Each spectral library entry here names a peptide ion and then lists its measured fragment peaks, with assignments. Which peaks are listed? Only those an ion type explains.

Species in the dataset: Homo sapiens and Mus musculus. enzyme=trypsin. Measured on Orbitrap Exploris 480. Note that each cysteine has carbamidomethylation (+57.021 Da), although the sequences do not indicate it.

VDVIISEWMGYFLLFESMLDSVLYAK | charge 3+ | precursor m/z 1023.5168
120.080 [100%] <immonium F>
129.102 [17%] <y1-H2O>
130.086 [16%] <y1-NH3>
136.075 [37%] <immonium Y>
147.112 [33%] <y1>
159.091 [15%] <immonium W>
185.164 [10%] <int VI-CO>
187.107 [10%] <a2>
199.180 [9%] <int II-CO>
213.159 [11%] <int VI>
215.102 [33%] <b2>
218.149 [44%] <y2>
227.175 [9%] <int II>
233.164 [17%] <int FL-CO>
249.122 [10%] <int FE-CO>
261.159 [17%] <int FL>
277.117 [17%] <int FE>
284.123 [7%] <int DSV-H2O>
286.175 [9%] <a3>
302.134 [9%] <int DSV>
314.170 [98%] <b3>
328.186 [26%] <int DVI>
346.139 [12%] <int FES-H2O>
364.149 [8%] <int FES>
368.159 [10%] <int GYF>
381.212 [55%] <y3>
399.259 [22%] <a4>
403.160 [10%] <int SEW>
415.219 [11%] <int LDSV>
427.254 [54%] <b4>
441.270 [18%] <int DVII>
447.192 [5%] <int SMLD>
481.244 [8%] <int GYFL>
494.296 [44%] <y4>
540.338 [18%] <b5>
593.364 [10%] <y5>
680.397 [27%] <y6>
738.401 [7%] <b7-H2O>
756.413 [6%] <b7>
795.422 [44%] <y7>
908.506 [41%] <y8>
942.494 [11%] <b8>
1039.546 [20%] <y9>
1073.530 [7%] <b9>
1126.578 [45%] <y10>
1130.551 [12%] <b10>
1255.620 [29%] <y11>
1293.614 [12%] <b11>
1402.689 [34%] <y12>
1440.681 [7%] <b12>
1441.686 [8%] <b12 iso1>
1515.773 [13%] <y13>
1516.775 [15%] <y13 iso1>
1628.855 [5%] <y14>
Confidence in the match: very strong, 99%

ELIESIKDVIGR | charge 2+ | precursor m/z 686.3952
175.118 [16%] <y1>
215.138 [91%] <a2>
217.081 [9%] <int ES>
225.123 [15%] <b2-H2O>
232.140 [14%] <y2>
243.133 [98%] <b2>
312.155 [14%] <int IES-H2O>
330.165 [11%] <int IES>
338.207 [13%] <b3-H2O>
344.210 [6%] <y6(2+)>
345.224 [10%] <y3>
356.217 [14%] <b3>
444.292 [25%] <y4>
467.249 [3%] <b4-H2O>
499.784 [16%] <y9-H2O(2+)>
508.790 [23%] <y9(2+)>
554.282 [8%] <b5-H2O>
556.327 [4%] <y10-H2O(2+)>
559.319 [38%] <y5>
565.332 [31%] <y10(2+)>
621.873 [12%] <y11(2+)>
670.387 [4%] <y6-NH3>
677.391 [22%] <precursor-H2O(2+)>
800.500 [27%] <y7>
869.515 [4%] <y8-H2O>
870.501 [3%] <y8-NH3>
887.528 [88%] <y8>
910.482 [3%] <b8-H2O>
911.475 [3%] <b8-NH3>
928.499 [4%] <b8>
998.561 [15%] <y9-H2O>
1016.571 [100%] <y9>
1129.656 [40%] <y10>
Confidence in the match: very strong, 99%

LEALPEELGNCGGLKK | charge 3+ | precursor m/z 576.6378
129.102 [44%] <y1-H2O>
130.086 [11%] <y1-NH3>
147.112 [21%] <y1>
157.133 [24%] <int AL-CO>
183.149 [5%] <int LP-CO>
185.128 [6%] <int AL>
199.107 [36%] <int PE-CO>
201.086 [17%] <int EA>
211.143 [5%] <int LP>
215.138 [90%] <a2>
227.102 [49%] <int PE>
243.133 [100%] <b2>
259.091 [5%] <int EE>
275.207 [12%] <y2>
314.170 [62%] <b3>
340.186 [3%] <int LPE>
356.145 [54%] <int PEE>
388.164 [3%] <int CGGL>
399.259 [5%] <a4>
417.219 [4%] <y8(2+)>
427.255 [4%] <b4>
445.312 [3%] <y4>
469.228 [16%] <int LPEE>
473.760 [4%] <y9(2+)>
502.334 [10%] <y5>
529.273 [4%] <y10-H2O(2+)>
538.282 [4%] <y10(2+)>
593.796 [4%] <y11-H2O(2+)>
602.803 [6%] <y11(2+)>
642.323 [8%] <y12-H2O(2+)>
642.819 [9%] <y12-NH3(2+)>
651.329 [97%] <y12(2+)>
662.365 [13%] <y6>
707.872 [6%] <y13(2+)>
776.405 [12%] <y7>
816.402 [6%] <y8-NH3>
833.427 [63%] <y8>
946.511 [34%] <y9>
1057.546 [8%] <y10-H2O>
1058.536 [6%] <y10-NH3>
1075.553 [36%] <y10>
1186.588 [4%] <y11-H2O>
1204.596 [23%] <y11>
1284.632 [3%] <y12-NH3>
1301.649 [31%] <y12>
Confidence in the match: very strong, 99%

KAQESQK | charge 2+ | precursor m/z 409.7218
129.102 [100%] <y1-H2O>
130.086 [24%] <y1-NH3>
147.112 [26%] <y1>
362.203 [7%] <y3>
473.233 [5%] <y4-H2O>
491.247 [5%] <y4>
619.302 [7%] <y5>
673.318 [4%] <y6-NH3>
690.338 [21%] <y6>
Confidence in the match: very strong, 99%

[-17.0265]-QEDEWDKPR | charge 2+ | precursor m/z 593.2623
159.091 [73%] <immonium W>
175.119 [40%] <y1>
213.086 [10%] <a2>
217.081 [10%] <int ED-CO>
241.081 [30%] <b2>
245.076 [50%] <int ED>
255.145 [12%] <y2-NH3>
272.171 [100%] <y2>
302.113 [4%] <int WD>
338.098 [6%] <b3-H2O>
342.677 [8%] <y5-NH3(2+)>
351.190 [22%] <y5(2+)>
356.109 [42%] <b3>
383.239 [4%] <y3-NH3>
400.266 [92%] <y3>
406.706 [28%] <y6-H2O(2+)>
415.710 [9%] <y6(2+)>
457.156 [6%] <a4>
467.139 [5%] <b4-H2O>
473.225 [10%] <y7(2+)>
485.151 [10%] <b4>
498.266 [6%] <y4-NH3>
515.293 [76%] <y4>
584.256 [13%] <precursor-H2O(2+)>
643.235 [5%] <a5>
671.230 [10%] <b5>
683.364 [2%] <y5-H2O>
684.345 [4%] <y5-NH3>
701.372 [64%] <y5>
786.253 [2%] <b6>
812.401 [10%] <y6-H2O>
830.416 [12%] <y6>
945.438 [8%] <y7>
1011.395 [2%] <b8>
1057.452 [2%] <y8-NH3>
Confidence in the match: very strong, 99%